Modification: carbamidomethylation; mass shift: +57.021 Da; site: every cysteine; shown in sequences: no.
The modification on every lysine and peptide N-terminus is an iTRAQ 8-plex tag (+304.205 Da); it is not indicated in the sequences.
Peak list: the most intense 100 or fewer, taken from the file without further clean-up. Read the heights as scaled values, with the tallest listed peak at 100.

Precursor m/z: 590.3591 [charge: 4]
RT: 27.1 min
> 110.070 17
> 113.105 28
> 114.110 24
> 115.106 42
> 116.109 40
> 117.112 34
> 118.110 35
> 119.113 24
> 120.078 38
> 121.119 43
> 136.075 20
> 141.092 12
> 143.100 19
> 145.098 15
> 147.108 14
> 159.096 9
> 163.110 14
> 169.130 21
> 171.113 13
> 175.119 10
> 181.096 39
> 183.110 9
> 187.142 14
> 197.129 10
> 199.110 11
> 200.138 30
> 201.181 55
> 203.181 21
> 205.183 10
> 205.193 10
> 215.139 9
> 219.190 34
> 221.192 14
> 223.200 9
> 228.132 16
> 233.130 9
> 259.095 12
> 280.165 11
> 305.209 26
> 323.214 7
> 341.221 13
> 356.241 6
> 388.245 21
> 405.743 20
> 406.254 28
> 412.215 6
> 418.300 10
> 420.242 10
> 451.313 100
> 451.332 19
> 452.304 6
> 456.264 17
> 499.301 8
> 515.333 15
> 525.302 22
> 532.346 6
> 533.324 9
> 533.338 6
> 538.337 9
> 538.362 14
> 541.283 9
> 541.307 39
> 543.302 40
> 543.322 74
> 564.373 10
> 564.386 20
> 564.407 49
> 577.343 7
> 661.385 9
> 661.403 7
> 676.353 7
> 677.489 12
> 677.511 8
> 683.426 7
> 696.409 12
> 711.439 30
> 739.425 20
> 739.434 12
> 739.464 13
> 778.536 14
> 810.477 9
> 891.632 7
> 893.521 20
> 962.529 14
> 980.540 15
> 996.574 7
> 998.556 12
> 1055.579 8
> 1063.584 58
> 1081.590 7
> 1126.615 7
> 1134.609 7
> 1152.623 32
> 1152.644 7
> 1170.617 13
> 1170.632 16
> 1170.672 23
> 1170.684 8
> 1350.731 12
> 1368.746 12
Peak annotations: 451.313 y1, 543.322 b2, 564.407 y2, 121.119 reporter, 115.106 reporter, 116.109 reporter, 541.307 b8-H2O^2, 118.110 reporter, 117.112 reporter, 1152.623 b9-H2O, 113.105 reporter, 406.254 b1, 119.113 reporter, 114.110 reporter, 525.302 b2-H2O, 893.521 b6-H2O, 405.743 b5^2, 110.070 imm H, 456.264 b6^2, 1170.632 b9, 980.540 b7-H2O, 515.333 a2, 778.536 y4, 998.556 b7, 739.434 b4, 677.489 y3, 1350.731 b11-H2O, 1368.746 b11, 810.477 b5, 1081.590 b8-H2O, 891.632 y5
Sequences that fit:
1. THPVATSTAPTVLTLLK 0.99
Molecular formula: C93[13C]14H184N26[15N]2O30; Mass error: -3.0 ppm; Explained intensity: 44%; Bonds covered: 13 of 16; Order not shown by the fragments: P3-V4, T8-A9, P10-T11

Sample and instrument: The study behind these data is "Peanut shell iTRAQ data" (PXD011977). Species sampled: Arachis hypogaea. Recorded for this sample: run type: fraction series; material: shell; extract: high-pH reversed-phase peptide fraction; itraq channels: mixed treatment conditions. The enzyme used for digestion was trypsin. Measured on TripleTOF 5600.